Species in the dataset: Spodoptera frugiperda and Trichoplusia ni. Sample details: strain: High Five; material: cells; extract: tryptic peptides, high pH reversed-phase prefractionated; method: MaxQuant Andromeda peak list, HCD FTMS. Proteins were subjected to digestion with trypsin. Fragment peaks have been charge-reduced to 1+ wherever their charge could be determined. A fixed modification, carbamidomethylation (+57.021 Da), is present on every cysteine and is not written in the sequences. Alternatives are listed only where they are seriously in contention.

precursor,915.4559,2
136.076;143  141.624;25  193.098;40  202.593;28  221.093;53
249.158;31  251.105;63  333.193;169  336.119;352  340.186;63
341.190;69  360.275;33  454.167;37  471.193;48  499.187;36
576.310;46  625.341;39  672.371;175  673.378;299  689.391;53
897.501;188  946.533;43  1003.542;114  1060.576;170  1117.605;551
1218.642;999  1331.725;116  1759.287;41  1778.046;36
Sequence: GYDYITGGGGTVLSTAAAR (99%)
Elemental formula: C79H124N22O28
Calculated monoisotopic mass: 1828.8955 Da
Matched intensity: 71%
Backbone bonds with an ion: 10 of 18
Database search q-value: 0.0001
Protein: Beta-1,3-glucosyltransferase isoform X2 (LOC113508822, A0A7E5X3H9)
Taxon: Trichoplusia ni
Neutral mass: 1828.897 Da
Assigned peaks: 136.076: Imm-Y, 193.098: a2, 221.093: b2, 336.119: b3, 499.187: b4, 576.310: y6, 672.371: y7-NH3, 689.391: y7, 946.533: y10, 1003.542: y11, 1060.576: y12, 1117.605: y13, 1218.642: y14, 1331.725: y15